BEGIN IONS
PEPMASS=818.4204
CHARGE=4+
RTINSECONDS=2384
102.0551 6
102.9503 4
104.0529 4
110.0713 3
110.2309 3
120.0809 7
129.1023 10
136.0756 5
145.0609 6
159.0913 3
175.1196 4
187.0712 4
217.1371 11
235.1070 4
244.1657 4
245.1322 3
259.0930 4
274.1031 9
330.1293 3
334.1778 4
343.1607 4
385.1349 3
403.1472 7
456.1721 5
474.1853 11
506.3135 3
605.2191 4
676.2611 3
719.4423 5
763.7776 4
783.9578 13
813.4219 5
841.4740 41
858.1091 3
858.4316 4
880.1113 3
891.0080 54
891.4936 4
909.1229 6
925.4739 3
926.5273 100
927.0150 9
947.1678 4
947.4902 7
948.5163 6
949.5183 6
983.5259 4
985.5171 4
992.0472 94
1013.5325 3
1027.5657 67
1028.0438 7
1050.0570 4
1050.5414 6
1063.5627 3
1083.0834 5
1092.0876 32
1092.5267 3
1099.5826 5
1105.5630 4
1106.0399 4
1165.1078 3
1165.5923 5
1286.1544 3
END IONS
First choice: MINDLINQMVEAGVHLGHQTRKWHPSMK
Assignment confidence: 60%
Alternative assignments: something else (prob. 40%)
Measured neutral mass: 3269.652 Da
What each peak is:
102.06  E immonium
104.05  M immonium
110.07  H immonium
129.10  y1-H2O
159.09  W immonium
217.14  a2
245.13  b2
985.52  y17 2+
1050.06  y18 2+
1092.53  b20-H2O 2+
1099.58  y19 2+
1165.11  y20 2+
1286.15  y22 2+

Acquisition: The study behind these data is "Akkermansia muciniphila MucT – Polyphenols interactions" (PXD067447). The sample analysed here came from Akkermansia muciniphila ATCC BAA-835. Sample details: strain: MucT (ATCC BAA-835); material: cells; medium: basal medium; treatment: vehicle control; time: 21 h. The protease here was trypsin. Data were collected with HCD fragmentation on Orbitrap Exploris 480.